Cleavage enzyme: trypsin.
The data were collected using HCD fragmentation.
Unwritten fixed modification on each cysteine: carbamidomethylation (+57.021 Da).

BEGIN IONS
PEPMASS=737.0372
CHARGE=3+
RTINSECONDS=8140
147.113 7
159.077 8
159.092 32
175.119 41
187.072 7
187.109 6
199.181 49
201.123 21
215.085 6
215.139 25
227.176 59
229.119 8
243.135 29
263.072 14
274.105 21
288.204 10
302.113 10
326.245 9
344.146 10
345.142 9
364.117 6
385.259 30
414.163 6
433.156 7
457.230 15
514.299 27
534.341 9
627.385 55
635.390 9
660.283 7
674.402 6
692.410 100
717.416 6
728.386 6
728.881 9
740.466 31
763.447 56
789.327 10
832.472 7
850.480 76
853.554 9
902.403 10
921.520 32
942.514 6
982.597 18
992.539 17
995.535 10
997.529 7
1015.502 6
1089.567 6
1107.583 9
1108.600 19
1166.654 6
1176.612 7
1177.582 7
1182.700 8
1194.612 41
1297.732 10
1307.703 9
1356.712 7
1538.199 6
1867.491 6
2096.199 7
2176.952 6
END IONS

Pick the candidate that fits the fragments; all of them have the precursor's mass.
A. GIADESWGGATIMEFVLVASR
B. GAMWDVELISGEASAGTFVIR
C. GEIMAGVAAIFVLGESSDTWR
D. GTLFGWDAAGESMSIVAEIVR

Option B: GAMWDVELISGEASAGTFVIR. Matched ions (b and y): 1 for A, 15 for B, 2 for C and 2 for D.

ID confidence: 99%
Peak annotations:
159.077: internal AS
159.092: immonium W
175.119: y1
187.072: internal GE
201.123: internal IS
215.139: internal EL-CO
229.119: internal VE
243.135: internal EL
274.105: internal SGE
288.204: y2
302.113: internal WD
344.146: internal DVE
345.142: internal SGEA
433.156: internal MWD
457.230: internal DVEL
534.341: y4
635.390: y5
660.283: b6
674.402: y6-H2O
692.410: y6
763.447: y7
789.327: b7
832.472: y8-H2O
850.480: y8
902.403: b8
921.520: y9
1015.502: b9
1089.567: y11-H2O
1107.583: y11
1176.612: y12-H2O
1177.582: y12-NH3
1194.612: y12
1307.703: y13
Probable co-eluting peptide: ILVIDDDKDSLEILLEPLR, charge 3, m/z 737.08; its peaks: b2 227.176, b3 326.245, y3 385.259, y4 514.299, y5 627.385, y6 740.466, y7 853.554, y8 982.597, y11 1297.732